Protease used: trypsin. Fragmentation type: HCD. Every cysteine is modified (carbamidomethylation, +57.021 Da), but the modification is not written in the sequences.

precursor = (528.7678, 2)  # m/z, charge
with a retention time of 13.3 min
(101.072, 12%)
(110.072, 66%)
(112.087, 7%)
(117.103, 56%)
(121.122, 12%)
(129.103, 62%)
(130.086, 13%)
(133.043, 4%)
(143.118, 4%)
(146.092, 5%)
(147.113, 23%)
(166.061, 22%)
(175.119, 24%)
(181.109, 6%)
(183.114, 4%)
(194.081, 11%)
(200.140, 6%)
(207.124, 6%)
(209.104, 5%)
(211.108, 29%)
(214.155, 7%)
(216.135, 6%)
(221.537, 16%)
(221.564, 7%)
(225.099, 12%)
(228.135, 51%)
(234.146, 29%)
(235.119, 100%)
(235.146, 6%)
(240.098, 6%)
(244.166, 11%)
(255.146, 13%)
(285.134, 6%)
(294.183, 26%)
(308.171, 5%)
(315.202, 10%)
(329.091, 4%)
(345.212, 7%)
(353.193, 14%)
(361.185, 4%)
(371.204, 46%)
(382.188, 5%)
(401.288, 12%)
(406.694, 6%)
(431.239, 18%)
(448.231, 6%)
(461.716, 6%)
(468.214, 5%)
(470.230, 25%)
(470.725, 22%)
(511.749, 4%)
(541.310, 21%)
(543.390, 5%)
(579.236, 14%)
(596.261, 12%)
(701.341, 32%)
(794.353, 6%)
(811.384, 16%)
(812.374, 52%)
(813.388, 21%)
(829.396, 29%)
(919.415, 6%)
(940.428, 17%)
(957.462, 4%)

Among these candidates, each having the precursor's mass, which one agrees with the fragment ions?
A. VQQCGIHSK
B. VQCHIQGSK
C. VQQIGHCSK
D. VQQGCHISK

A; VQQCGIHSK.

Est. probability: 99%
Labelled peaks:
imm H	110.07
y1-H2O	129.10
y7-NH3	812.37
b2	228.14
y3	371.20
y6	701.34
y2	234.15
y7	829.40
b2-NH3	211.11
y8-H2O^2	470.23
y1	147.11
y8-NH3^2	470.73
y5	541.31
y8-NH3	940.43
y7-H2O	811.38
y3-H2O	353.19
y1-NH3	130.09
HS internal	225.10
imm Q	101.07
a2	200.14
y7-NH3^2	406.69
y2-H2O	216.14
GIH internal	308.17
y8	957.46
imm C(cam)	133.04